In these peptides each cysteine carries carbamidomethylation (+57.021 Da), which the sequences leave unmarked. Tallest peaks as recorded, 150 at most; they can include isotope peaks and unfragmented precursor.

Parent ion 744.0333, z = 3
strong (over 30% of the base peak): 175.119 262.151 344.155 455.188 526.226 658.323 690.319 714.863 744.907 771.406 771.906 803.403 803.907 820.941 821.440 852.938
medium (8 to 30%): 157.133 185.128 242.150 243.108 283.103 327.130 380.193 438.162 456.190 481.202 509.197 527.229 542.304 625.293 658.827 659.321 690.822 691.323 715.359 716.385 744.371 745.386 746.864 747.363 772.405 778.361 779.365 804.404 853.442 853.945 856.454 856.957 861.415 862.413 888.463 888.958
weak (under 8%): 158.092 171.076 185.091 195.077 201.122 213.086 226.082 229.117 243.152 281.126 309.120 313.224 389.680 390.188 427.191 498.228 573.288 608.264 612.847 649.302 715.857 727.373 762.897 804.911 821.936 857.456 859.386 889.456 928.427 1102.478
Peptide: [Gln->pyro-Glu]-QTNQAVLISM[Oxidation]QRPGSQTESR
Chance of being right: 0.99
Other possibilities: none close
Modified residues: cyclisation to pyroglutamate on the N-terminus and oxidation on M10; Elemental formula: C90H152N30O34S; Matched intensity: 81%; Bonds covered: 11 of 19; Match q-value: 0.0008; Source protein: Uncharacterized protein (DPMN_108715, A0A9D4K9F4); Location: 931-950; Residues whose order the peaks leave open: Q1-T2, S9-M10, Q11-R12, P13-E18
Peak labels: 175.119 y1 +R, 262.151 y2 +S, 861.415 y8, 573.288 y10++ +QR, 690.319 y12++ +SM[Oxidation], 746.864 y13++ +I, 803.403 y14++ +L, 852.938 y15++ +V, 888.463 y16++ +A, 213.086 b2 +[Gln->pyro-Glu]-QT, 327.130 b3 +N, 455.188 b4 +Q, 526.226 b5 +A, 625.293 b6 +V, 158.092 y1-NH3, 658.323 y12-CH4SO++, 714.863 y13-CH4SO++, 771.406 y14-CH4SO++, 820.941 y15-CH4SO++, 856.454 y16-CH4SO++, 195.077 b2-H2O, 309.120 b3-H2O, 438.162 b4-NH3, 509.197 b5-NH3, 608.264 b6-NH3, 185.091 a2, 427.191 a4, 498.228 a5, 201.122 internal IS, 243.108 internal NQ, 344.155 internal TNQ, 456.190 b4 13C, 527.229 b5 13C, 658.827 y12-CH4SO++ 13C, 690.822 y12++ 13C, 691.323 y12++ 13C2, 715.359 y13-CH4SO++ 13C, 715.857 y13-CH4SO++ 13C2, 747.363 y13++ 13C, 771.906 y14-CH4SO++ 13C, 772.405 y14-CH4SO++ 13C2, 803.907 y14++ 13C, 804.404 y14++ 13C2, 804.911 y14++ 13C3, 821.440 y15-CH4SO++ 13C, 821.936 y15-CH4SO++ 13C2, 853.442 y15++ 13C, 853.945 y15++ 13C2, 856.957 y16-CH4SO++ 13C, 857.456 y16-CH4SO++ 13C2, 862.413 y8 13C, 888.958 y16++ 13C, 889.456 y16++ 13C2

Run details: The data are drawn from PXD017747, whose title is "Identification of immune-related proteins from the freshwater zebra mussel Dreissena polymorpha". The specimen is from Dreissena polymorpha. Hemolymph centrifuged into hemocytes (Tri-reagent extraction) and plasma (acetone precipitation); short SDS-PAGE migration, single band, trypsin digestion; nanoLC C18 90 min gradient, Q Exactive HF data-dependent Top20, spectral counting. Protease: trypsin. Measured on Q Exactive HF.